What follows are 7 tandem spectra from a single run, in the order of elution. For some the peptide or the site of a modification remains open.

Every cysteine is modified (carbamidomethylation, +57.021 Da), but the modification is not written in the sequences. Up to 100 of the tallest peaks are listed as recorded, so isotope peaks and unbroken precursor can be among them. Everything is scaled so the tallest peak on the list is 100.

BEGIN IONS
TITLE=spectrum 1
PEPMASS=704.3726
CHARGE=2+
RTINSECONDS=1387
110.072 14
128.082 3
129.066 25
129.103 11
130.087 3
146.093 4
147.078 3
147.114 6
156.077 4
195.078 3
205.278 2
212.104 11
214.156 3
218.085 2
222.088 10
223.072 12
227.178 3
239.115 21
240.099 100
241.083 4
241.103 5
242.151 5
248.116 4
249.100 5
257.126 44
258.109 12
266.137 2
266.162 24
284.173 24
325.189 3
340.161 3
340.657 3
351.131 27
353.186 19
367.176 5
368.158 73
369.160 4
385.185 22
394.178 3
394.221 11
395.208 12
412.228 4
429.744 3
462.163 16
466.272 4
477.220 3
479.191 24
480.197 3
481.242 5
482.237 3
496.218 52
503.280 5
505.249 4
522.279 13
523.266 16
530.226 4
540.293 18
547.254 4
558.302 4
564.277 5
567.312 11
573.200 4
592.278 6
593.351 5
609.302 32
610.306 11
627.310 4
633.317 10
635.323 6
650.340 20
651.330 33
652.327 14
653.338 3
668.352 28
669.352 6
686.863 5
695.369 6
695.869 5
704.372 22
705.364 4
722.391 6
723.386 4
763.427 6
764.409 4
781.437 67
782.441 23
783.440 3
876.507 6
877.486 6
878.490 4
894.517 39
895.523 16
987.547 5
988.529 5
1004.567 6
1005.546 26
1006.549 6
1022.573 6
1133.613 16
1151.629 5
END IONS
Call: Q[+0.9840]QQQLIQQQHK (favoured, 65%); else QQQ[+0.9840]QLIQQQHK (outside chance, 10%); else QQQ[+0.9840]QLLQQQHK (outside chance, 10%); else QQQQ[+0.9840]LIQQQHK (outside chance, 5%)
Measured neutral mass: 1406.731 Da
Assigned peaks (top candidate): 147.114 = y1 | 284.173 = y2 | 412.228 = y3 | 540.293 = y4 | 668.352 = y5 | 781.437 = y6 | 894.517 = y7 | 1022.573 = y8 | 258.109 = b2 | 627.310 = b5 | 129.103 = y1-H2O | 130.087 = y1-NH3 | 266.162 = y2-H2O | 394.221 = y3-H2O | 395.208 = y3-NH3 | 522.279 = y4-H2O | 523.266 = y4-NH3 | 651.330 = y5-NH3 | 764.409 = y6-NH3 | 877.486 = y7-NH3 | 1005.546 = y8-NH3 | 503.280 = y8-NH3^2 | 1133.613 = y9-NH3 | 567.312 = y9-NH3^2 | 240.099 = b2-H2O | 241.083 = b2-NH3 | 368.158 = b3-H2O | 496.218 = b4-H2O | 609.302 = b5-H2O | 722.391 = b6-H2O | 695.369 = precursor-H2O^2 | 704.372 = precursor^2 | 214.156 = QL-CO internal | 227.178 = LI internal | 242.151 = QL internal | 257.126 = QQ internal | 385.185 = QQQ internal | 110.072 = Imm-H | 241.103 = b2-H2O isotope | 369.160 = b3-H2O isotope | 610.306 = b5-H2O isotope | 652.327 = y5-NH3 isotope | 669.352 = y5 isotope | 695.869 = precursor-H2O^2 isotope | 782.441 = y6 isotope | 783.440 = y6 2nd isotope | 878.490 = y7-NH3 isotope | 895.523 = y7 isotope | 1006.549 = y8-NH3 isotope

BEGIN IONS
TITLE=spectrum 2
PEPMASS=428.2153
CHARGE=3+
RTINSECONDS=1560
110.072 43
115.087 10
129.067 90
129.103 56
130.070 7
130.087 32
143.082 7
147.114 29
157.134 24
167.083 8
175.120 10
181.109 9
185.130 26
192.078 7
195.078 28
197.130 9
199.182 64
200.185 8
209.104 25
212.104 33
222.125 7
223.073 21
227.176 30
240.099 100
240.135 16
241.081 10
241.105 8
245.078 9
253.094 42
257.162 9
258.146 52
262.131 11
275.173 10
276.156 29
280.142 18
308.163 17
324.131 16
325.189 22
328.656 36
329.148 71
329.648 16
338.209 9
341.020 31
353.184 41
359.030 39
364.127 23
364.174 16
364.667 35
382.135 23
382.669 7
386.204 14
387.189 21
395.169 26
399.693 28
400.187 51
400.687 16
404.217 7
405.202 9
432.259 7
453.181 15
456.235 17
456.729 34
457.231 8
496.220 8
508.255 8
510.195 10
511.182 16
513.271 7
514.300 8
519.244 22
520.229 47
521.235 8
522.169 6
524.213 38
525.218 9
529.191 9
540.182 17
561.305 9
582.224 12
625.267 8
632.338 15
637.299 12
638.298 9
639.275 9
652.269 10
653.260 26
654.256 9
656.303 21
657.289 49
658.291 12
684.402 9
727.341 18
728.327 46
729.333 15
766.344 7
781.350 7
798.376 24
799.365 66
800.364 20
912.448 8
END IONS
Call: EQLLAAHDEQ[+0.9840]K (secure, 99%)
Cleavages seen: 9 of 10
Measured neutral mass: 1281.624 Da
Residues whose order the peaks leave open: E1-Q2
Assigned peaks: 147.114 = y1 | 276.156 = y2 | 405.202 = y3 | 520.229 = y4 | 657.289 = y5 | 329.148 = y5^2 | 728.327 = y6 | 364.667 = y6^2 | 799.365 = y7 | 400.187 = y7^2 | 912.448 = y8 | 456.729 = y8^2 | 513.271 = y9^2 | 129.103 = y1-H2O | 130.087 = y1-NH3 | 258.146 = y2-H2O | 387.189 = y3-H2O | 639.275 = y5-H2O | 781.350 = y7-H2O | 240.099 = b2-H2O | 241.081 = b2-NH3 | 353.184 = b3-H2O | 280.142 = AAH internal | 324.131 = AHD internal | 395.169 = AAHD internal | 511.182 = HDEQ[+0.9840] internal | 110.072 = Imm-H | 241.105 = b2-H2O isotope | 329.648 = y5^2 isotope | 400.687 = y7^2 isotope | 457.231 = y8^2 isotope | 521.235 = y4 isotope | 658.291 = y5 isotope | 729.333 = y6 isotope | 800.364 = y7 isotope

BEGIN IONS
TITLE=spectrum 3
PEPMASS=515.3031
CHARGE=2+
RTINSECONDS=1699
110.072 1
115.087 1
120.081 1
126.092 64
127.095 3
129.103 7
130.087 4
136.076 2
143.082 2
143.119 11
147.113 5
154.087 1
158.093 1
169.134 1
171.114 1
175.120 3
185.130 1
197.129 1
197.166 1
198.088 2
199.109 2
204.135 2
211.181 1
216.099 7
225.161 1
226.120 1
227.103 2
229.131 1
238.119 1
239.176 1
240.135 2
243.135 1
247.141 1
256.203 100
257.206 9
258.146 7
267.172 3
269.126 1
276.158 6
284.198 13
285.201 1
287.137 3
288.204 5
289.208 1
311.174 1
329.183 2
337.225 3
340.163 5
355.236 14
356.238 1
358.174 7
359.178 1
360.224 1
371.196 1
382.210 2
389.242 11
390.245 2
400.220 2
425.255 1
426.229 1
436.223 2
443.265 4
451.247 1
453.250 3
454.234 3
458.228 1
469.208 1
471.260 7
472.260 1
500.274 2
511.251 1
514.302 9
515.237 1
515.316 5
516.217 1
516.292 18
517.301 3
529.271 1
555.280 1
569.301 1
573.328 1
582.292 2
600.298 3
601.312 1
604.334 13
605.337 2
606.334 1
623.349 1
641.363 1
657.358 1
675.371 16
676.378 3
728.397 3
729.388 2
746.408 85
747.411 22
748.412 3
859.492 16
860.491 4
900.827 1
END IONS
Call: [+42.0106]-KLAASQIEK (probable, 95%)
Cleavages seen: 8 of 8
Measured neutral mass: 1028.592 Da
Residues whose order the peaks leave open: none
Assigned peaks: 147.113 = y1 | 276.158 = y2 | 389.242 = y3 | 517.301 = y4 | 604.334 = y5 | 675.371 = y6 | 746.408 = y7 | 859.492 = y8 | 171.114 = b1 | 284.198 = b2 | 355.236 = b3 | 641.363 = b6 | 129.103 = y1-H2O | 130.087 = y1-NH3 | 258.146 = y2-H2O | 500.274 = y4-NH3 | 657.358 = y6-H2O | 329.183 = y6-H2O^2 | 728.397 = y7-H2O | 729.388 = y7-NH3 | 267.172 = b2-NH3 | 337.225 = b3-H2O | 623.349 = b6-H2O | 143.119 = a1 | 256.203 = a2 | 115.087 = AA-CO internal | 143.082 = AA internal | 185.130 = LA internal | 198.088 = SQ-H2O internal | 216.099 = SQ internal | 243.135 = IE internal | 269.126 = ASQ-H2O internal | 287.137 = ASQ internal | 358.174 = AASQ internal | 371.196 = QIE internal | 400.220 = ASQI internal | 458.228 = SQIE internal | 257.206 = a2 isotope | 285.201 = b2 isotope | 356.238 = b3 isotope | 359.178 = AASQ internal isotope | 390.245 = y3 isotope | 605.337 = y5 isotope | 676.378 = y6 isotope | 747.411 = y7 isotope | 748.412 = y7 2nd isotope | 860.491 = y8 isotope

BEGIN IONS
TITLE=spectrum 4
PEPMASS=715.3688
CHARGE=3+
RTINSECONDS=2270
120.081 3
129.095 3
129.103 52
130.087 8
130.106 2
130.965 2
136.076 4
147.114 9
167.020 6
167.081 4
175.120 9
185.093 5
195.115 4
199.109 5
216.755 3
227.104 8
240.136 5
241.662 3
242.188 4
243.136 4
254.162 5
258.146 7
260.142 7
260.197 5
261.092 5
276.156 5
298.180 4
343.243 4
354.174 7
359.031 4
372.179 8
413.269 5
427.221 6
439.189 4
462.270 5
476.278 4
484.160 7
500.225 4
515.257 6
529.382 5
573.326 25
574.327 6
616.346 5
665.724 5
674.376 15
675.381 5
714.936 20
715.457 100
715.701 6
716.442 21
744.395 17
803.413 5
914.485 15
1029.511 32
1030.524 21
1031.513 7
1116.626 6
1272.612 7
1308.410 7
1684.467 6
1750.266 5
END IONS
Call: KMEELIKNEPEETPSIEK (secure, 99%)
Cleavages seen: 10 of 17
Taxon: Homo sapiens
Measured neutral mass: 2143.085 Da
Residues whose order the peaks leave open: K1-M2, E3-I6, N8-E9, P10-E11, S15-I16
Assigned peaks: 147.114 = y1 | 276.156 = y2 | 476.278 = y4 | 573.326 = y5 | 674.376 = y6 | 803.413 = y7 | 1029.511 = y9 | 515.257 = y9^2 | 1272.612 = y11 | 260.142 = b2 | 744.395 = b6 | 129.103 = y1-H2O | 130.087 = y1-NH3 | 258.146 = y2-H2O | 500.225 = b4-H2O | 372.179 = EEL internal | 427.221 = PSIE internal | 130.106 = y1-H2O isotope | 574.327 = y5 isotope | 675.381 = y6 isotope

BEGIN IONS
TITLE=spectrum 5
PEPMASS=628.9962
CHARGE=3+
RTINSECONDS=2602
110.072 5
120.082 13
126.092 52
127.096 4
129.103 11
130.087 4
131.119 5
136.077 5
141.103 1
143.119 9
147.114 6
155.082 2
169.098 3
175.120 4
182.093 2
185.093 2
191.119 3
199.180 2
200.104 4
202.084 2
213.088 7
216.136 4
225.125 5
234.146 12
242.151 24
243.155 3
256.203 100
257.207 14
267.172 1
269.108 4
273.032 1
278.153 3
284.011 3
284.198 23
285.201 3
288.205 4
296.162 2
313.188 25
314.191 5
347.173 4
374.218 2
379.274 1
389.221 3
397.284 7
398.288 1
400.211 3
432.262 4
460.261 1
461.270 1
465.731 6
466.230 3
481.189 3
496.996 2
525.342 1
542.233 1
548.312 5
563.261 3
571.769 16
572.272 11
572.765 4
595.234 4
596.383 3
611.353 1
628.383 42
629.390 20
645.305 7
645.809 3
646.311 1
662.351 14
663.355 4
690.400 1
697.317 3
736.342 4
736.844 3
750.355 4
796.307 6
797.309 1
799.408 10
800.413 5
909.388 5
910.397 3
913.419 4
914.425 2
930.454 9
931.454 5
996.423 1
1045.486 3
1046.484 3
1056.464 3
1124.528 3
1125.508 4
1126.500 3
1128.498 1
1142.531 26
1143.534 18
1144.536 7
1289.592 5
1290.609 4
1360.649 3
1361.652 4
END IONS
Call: [+42.0106]-KILQAFPDMHNSNISK (probable, 95%)
Cleavages seen: 13 of 15
Measured neutral mass: 1883.967 Da
Residues whose order the peaks leave open: K1-I2, N13-I14
Assigned peaks: 147.114 = y1 | 234.146 = y2 | 461.270 = y4 | 548.312 = y5 | 662.351 = y6 | 799.408 = y7 | 400.211 = y7^2 | 930.454 = y8 | 465.731 = y8^2 | 1045.486 = y9 | 1142.531 = y10 | 571.769 = y10^2 | 1289.592 = y11 | 645.305 = y11^2 | 1360.649 = y12 | 284.198 = b2 | 397.284 = b3 | 525.342 = b4 | 596.383 = b5 | 129.103 = y1-H2O | 130.087 = y1-NH3 | 216.136 = y2-H2O | 913.419 = y8-NH3 | 1124.528 = y10-H2O | 1125.508 = y10-NH3 | 563.261 = y10-NH3^2 | 736.342 = y13-NH3^2 | 267.172 = b2-NH3 | 379.274 = b3-H2O | 143.119 = a1 | 256.203 = a2 | 185.093 = PD-CO internal | 200.104 = QA internal | 202.084 = NS internal | 213.088 = PD internal | 242.151 = LQ internal | 269.108 = MH internal | 313.188 = LQA internal | 347.173 = QAF internal | 460.261 = LQAF internal | 481.189 = PDMH internal | 595.234 = PDMHN internal | 110.072 = Imm-H | 120.082 = Imm-F | 243.155 = LQ internal isotope | 257.207 = a2 isotope | 285.201 = b2 isotope | 314.191 = LQA internal isotope | 398.288 = b3 isotope | 466.230 = y8^2 isotope | 572.272 = y10^2 isotope | 645.809 = y11^2 isotope | 646.311 = y11^2 2nd isotope | 663.355 = y6 isotope | 736.844 = y13-NH3^2 isotope | 800.413 = y7 isotope | 914.425 = y8-NH3 isotope | 931.454 = y8 isotope | 1046.484 = y9 isotope | 1143.534 = y10 isotope | 1144.536 = y10 2nd isotope | 1361.652 = y12 isotope

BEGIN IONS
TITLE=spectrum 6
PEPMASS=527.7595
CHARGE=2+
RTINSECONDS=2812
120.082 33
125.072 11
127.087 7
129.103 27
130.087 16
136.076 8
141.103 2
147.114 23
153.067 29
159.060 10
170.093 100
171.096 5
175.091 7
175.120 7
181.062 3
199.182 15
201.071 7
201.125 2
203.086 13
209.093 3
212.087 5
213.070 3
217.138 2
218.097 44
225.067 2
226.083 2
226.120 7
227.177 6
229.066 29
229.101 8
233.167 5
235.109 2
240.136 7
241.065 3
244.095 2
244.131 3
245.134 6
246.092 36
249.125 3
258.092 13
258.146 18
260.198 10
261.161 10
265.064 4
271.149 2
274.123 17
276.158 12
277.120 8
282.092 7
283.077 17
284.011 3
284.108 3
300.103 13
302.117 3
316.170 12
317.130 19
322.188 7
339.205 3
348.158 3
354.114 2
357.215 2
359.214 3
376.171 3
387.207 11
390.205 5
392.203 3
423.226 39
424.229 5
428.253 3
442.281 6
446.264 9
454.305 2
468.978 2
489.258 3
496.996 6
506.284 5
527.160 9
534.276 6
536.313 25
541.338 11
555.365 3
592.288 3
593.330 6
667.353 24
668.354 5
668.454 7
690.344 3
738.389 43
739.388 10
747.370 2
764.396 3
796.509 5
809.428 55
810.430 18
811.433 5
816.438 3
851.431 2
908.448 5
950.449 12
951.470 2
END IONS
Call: NMAAMLFEK (secure, 99%)
Cleavages seen: 7 of 8
Taxon: Homo sapiens
Measured neutral mass: 1053.504 Da
Residues whose order the peaks leave open: N1-M2
Assigned peaks: 147.114 = y1 | 276.158 = y2 | 423.226 = y3 | 536.313 = y4 | 667.353 = y5 | 738.389 = y6 | 809.428 = y7 | 246.092 = b2 | 317.130 = b3 | 129.103 = y1-H2O | 130.087 = y1-NH3 | 258.146 = y2-H2O | 229.066 = b2-NH3 | 300.103 = b3-NH3 | 218.097 = a2 | 175.091 = MA-CO internal | 203.086 = MA internal | 217.138 = ML-CO internal | 233.167 = LF-CO internal | 245.134 = ML internal | 249.125 = FE-CO internal | 261.161 = LF internal | 274.123 = MAA internal | 277.120 = FE internal | 316.170 = AML internal | 387.207 = AAML internal | 390.205 = LFE internal | 392.203 = MLF internal | 120.082 = Imm-F | 424.229 = y3 isotope | 668.354 = y5 isotope | 739.388 = y6 isotope | 810.430 = y7 isotope | 811.433 = y7 2nd isotope

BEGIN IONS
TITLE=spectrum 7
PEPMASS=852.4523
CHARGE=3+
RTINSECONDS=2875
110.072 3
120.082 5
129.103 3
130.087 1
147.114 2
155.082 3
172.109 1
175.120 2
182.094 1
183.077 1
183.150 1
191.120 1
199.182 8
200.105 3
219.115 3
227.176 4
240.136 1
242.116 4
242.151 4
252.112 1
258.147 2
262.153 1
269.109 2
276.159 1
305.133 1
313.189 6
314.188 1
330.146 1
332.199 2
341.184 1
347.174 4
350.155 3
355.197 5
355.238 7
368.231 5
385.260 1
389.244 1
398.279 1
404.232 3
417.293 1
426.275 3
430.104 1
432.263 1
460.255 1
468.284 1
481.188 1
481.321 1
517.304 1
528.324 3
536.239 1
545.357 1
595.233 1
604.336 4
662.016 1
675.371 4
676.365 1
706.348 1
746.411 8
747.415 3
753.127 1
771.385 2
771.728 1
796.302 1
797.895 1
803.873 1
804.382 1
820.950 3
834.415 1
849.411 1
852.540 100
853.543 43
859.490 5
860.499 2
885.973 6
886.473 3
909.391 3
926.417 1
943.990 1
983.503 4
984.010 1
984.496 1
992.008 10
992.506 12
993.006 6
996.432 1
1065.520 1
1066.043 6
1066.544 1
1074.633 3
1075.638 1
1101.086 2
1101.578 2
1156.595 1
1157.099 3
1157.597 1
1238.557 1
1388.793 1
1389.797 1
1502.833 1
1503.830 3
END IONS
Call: ILQAFPDMHNSNISKILGSRWK (probable, 90%)
Cleavages seen: 9 of 21
Measured neutral mass: 2554.335 Da
Residues whose order the peaks leave open: P6-D7, M8-H9, S11-I13, S14-W21
Assigned peaks: 147.114 = y1 | 1074.633 = y9 | 1388.793 = y12 | 1502.833 = y13 | 885.973 = y15^2 | 992.008 = y17^2 | 1101.086 = y19^2 | 227.176 = b2 | 355.238 = b3 | 426.275 = b4 | 129.103 = y1-H2O | 130.087 = y1-NH3 | 983.503 = y17-NH3^2 | 1156.595 = y20-NH3^2 | 199.182 = a2 | 398.279 = a4 | 240.136 = LGS-H2O internal | 258.147 = LGS internal | 313.189 = LQA internal | 347.174 = QAF internal | 460.255 = LQAF internal | 481.188 = PDMH internal | 595.233 = PDMHN internal | 110.072 = Imm-H | 120.082 = Imm-F | 886.473 = y15^2 isotope | 984.010 = y17-NH3^2 isotope | 992.506 = y17^2 isotope | 993.006 = y17^2 2nd isotope | 1075.638 = y9 isotope | 1101.578 = y19^2 isotope | 1157.099 = y20-NH3^2 isotope | 1157.597 = y20-NH3^2 2nd isotope | 1389.797 = y12 isotope

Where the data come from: Derived from Homo sapiens. Enzymatic digestion was performed using trypsin. Fragmentation = HCD.